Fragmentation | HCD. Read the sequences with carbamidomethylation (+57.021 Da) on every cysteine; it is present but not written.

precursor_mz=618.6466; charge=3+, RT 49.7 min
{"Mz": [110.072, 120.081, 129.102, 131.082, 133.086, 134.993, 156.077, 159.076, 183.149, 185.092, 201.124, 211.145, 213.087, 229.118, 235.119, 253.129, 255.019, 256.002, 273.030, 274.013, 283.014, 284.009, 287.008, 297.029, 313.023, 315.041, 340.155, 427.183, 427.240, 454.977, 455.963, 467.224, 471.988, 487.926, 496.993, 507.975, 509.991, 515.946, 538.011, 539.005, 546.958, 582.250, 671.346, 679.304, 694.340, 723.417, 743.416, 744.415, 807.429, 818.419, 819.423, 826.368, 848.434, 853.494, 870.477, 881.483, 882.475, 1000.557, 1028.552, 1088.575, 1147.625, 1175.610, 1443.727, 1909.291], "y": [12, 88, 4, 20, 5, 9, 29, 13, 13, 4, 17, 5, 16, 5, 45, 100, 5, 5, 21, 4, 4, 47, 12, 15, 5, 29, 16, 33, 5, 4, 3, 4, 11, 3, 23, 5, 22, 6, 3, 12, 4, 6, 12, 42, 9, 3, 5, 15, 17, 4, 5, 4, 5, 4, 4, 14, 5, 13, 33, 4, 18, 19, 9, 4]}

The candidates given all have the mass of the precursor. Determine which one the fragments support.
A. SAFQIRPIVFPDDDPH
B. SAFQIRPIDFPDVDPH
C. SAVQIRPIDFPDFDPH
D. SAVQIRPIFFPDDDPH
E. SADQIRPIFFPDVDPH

E; SADQIRPIFFPDVDPH.

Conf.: 99%
Interpreted peaks: 253.129 = y2 | 120.081 = immonium F | 235.119 = y2-H2O | 679.304 = y6 | 427.183 = int. PDVD | 1028.552 = b9 | 156.077 = y1 | 131.082 = a2 | 1175.610 = b10 | 1147.625 = a10 | 340.155 = y6++ | 213.087 = int. PD | 881.483 = b8 | 183.149 = int. PI-CO | 1000.557 = a9 | 159.076 = b2 | 671.346 = b6 | 110.072 = immonium H | 582.250 = y5 | 211.145 = int. PI | 848.434 = y14++ | 853.494 = a8 | 467.224 = y4 | 185.092 = int. PD-CO | 826.368 = y7